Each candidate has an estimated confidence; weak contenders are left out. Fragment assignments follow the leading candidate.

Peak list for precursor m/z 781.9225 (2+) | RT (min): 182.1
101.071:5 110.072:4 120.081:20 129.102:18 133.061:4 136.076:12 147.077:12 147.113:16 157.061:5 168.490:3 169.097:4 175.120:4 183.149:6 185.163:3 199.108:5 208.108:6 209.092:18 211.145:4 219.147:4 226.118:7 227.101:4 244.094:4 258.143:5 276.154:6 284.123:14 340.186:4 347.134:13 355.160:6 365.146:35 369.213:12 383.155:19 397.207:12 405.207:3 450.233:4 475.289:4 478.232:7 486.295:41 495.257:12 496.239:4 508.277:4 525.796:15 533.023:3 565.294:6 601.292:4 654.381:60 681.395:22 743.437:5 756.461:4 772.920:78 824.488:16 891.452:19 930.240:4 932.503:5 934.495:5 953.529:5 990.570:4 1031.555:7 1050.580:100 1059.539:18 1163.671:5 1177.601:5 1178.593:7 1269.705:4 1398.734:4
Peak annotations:
- a1, 101.071
- y1-H2O, 129.102
- y1, 147.113
- int(PA), 169.097
- int(LP-CO), 183.149
- int(PE-CO), 199.108
- b2-H2O, 208.108
- b2-NH3, 209.092
- int(LP), 211.145
- b2, 226.118
- int(PE), 227.101
- y2-H2O, 258.143
- y2, 276.154
- int(PEG), 284.123
- int(LPE), 340.186
- b4-NH3, 383.155
- int(LPEG), 397.207
- y4, 486.295
- b5-H2O, 495.257
- b5-NH3, 496.239
- int(PAPLE), 508.277
- y10++, 525.796
- y6, 654.381
- prec-H2O++, 772.920
- y8, 824.488
- b9-H2O, 891.452
- y9, 953.529
- y10, 1050.580
- b11-H2O, 1059.539
- y11, 1163.671
- b14-H2O, 1398.734
Possible identities:
  QPSSLPEGLPAPLEK	0.90
PTMs: none
Molecular formula: C70H115N17O23
Calculated monoisotopic mass: 1561.8352 Da
Share of listed intensity explained: 69%
Protein's organism: Homo sapiens
Order not shown by the fragments: Q1-P2, G8-L9, P10-A11, P12-L13

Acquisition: The sample comes from Homo sapiens. Recorded for this sample: fraction: 04. Digestion enzyme: trypsin. Precursor fragmentation: HCD.